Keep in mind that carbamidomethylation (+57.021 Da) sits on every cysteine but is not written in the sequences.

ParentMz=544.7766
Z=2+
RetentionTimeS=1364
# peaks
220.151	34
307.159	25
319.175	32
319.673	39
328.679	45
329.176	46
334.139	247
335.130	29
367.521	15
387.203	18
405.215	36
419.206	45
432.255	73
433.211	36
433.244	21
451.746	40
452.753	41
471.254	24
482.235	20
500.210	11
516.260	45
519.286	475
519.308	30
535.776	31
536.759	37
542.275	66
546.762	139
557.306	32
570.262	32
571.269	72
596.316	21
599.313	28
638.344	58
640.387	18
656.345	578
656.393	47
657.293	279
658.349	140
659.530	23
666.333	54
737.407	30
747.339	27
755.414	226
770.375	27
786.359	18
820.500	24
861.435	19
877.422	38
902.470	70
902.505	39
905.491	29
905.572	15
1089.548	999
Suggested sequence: GEFVHSLSGR
Assignment confidence: high
Formula: C47H73N15O15; Calculated monoisotopic mass: 1087.5411 Da; Error: -2.2 ppm; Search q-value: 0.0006; Neutral mass: 1087.539 Da
Assignments:
319.175,y3
319.673,y6-H2O++
328.679,y6++
334.139,b3
432.255,y4
433.211,b4
451.746,y8++
516.260,y9++
519.286,y5
535.776,prec-H2O++
570.262,b5
638.344,y6-H2O
656.345,y6
657.293,b6
737.407,y7-H2O
755.414,y7
770.375,b7
902.470,y8

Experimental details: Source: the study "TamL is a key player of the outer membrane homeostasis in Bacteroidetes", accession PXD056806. The biological source of the sample is Flavobacterium johnsoniae. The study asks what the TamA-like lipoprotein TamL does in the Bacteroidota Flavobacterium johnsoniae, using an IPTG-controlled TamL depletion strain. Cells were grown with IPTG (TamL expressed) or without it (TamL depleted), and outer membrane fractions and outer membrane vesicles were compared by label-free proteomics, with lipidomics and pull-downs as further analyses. Conditions of this sample: medium: CYE medium. Digestion protease: trypsin. Analysis was carried out on timsTOF Pro.